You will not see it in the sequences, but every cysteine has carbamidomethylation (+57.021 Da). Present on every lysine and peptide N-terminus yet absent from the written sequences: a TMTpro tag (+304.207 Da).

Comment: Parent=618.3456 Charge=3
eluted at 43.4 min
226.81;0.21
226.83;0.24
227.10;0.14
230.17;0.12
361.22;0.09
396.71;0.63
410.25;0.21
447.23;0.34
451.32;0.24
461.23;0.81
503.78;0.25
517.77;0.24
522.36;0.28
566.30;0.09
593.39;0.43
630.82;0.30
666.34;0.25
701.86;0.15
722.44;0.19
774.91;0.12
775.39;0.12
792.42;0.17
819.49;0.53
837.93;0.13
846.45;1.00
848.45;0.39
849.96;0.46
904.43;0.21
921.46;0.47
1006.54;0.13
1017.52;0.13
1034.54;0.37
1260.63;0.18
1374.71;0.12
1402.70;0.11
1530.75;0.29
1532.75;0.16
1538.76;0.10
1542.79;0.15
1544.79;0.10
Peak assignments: y1+ +K (451.32); y2+ +A (522.36); y3+ +A (593.39); y4+ +E (722.44); y5+ +P (819.49); y5++ (410.25); b4+ (792.42); b4++ (396.71); b5+ +E (921.46); b5++ (461.23); b6+ +I (1034.54); b6++ (517.77); b7++ +P (566.30); b8+ +E (1260.63); b8++ (630.82); b9++ +A (666.34); b10+ +A (1402.70); b10++ (701.86); b4-NH3+ (775.39); b5-NH3+ (904.43); b6-NH3+ (1017.52); a6+ (1006.54); internal PE (227.10)
Best candidate: ERSDEIPEAAK
Chance of being right: 98%
PTMs: only the fixed ones; Formula: C67[13C]14H135N17[15N]4O27; Theoretical neutral mass: 1852.0187 Da; Explained intensity: 60%; Bonds covered: 7 of 10; Neutral mass: 1852.015 Da

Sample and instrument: The proteins were cleaved with trypsin. The experiment used Orbitrap Fusion Lumos as its mass spectrometer.